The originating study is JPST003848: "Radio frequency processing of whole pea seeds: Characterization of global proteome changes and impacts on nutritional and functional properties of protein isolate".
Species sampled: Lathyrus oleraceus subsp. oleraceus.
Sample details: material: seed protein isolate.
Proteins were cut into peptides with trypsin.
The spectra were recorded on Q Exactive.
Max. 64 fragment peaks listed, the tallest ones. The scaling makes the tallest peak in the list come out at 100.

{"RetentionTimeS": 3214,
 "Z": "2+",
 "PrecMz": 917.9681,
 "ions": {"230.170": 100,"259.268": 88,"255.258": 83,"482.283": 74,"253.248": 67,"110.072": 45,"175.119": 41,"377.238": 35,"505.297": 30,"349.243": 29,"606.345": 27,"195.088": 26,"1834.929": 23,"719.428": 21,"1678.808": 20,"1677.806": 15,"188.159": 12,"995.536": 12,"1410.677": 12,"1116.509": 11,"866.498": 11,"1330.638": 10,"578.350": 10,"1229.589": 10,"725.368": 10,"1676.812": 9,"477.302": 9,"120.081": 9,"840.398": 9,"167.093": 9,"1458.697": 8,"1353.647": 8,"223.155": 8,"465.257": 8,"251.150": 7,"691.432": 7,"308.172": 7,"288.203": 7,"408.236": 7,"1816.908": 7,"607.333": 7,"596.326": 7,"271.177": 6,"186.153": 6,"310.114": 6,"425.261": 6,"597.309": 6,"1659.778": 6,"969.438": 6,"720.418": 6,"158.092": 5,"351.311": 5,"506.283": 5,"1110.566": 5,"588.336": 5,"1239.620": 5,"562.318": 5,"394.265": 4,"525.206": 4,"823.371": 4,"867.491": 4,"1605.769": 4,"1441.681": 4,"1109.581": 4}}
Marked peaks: 175.119 = y1+ +R, 288.203 = y2+ +I, 425.261 = y3+ +H, 482.283 = y4+ +G, 596.326 = y5+ +N, 725.368 = y6+ +E, 840.398 = y7+ +N(+0.98), 969.438 = y8+ +E, 1116.509 = y9+ +F, 1229.589 = y10+ +L, 1330.638 = y11+ +T, 1458.697 = y12+ +Q, 377.238 = b1+ +(+229.16)-F, 505.297 = b2+ +Q, 606.345 = b3+ +T, 719.428 = b4+ +L, 866.498 = b5+ +F, 995.536 = b6+ +E, 1110.566 = b7+ +N(+0.98), 1239.620 = b8+ +E, 1353.647 = b9+ +N, 1410.677 = b10+ +G, 158.092 = y1-NH3+, 271.177 = y2-NH3+, 408.236 = y3-NH3+, 465.257 = y4-NH3+, 823.371 = y7-NH3+, 1441.681 = y12-NH3+, 588.336 = b3-H2O+, 349.243 = a1+, 477.302 = a2+, 578.350 = a3+, 691.432 = a4+, 1834.929 = parent+, 167.093 = GH-CO internal, 195.088 = GH internal, 223.155 = HI-CO internal, 251.150 = HI internal, 308.172 = GHI internal, 110.072 = Imm-H, 120.081 = Imm-F, 230.170 = cleaved tag
Candidate sequences:
- (+229.16)-FQTLFEN(+0.98)ENGHIR, uncertain
- (+229.16)-FQTLFENEN(+0.98)GHIR, uncertain
Observed mass: 1833.922 Da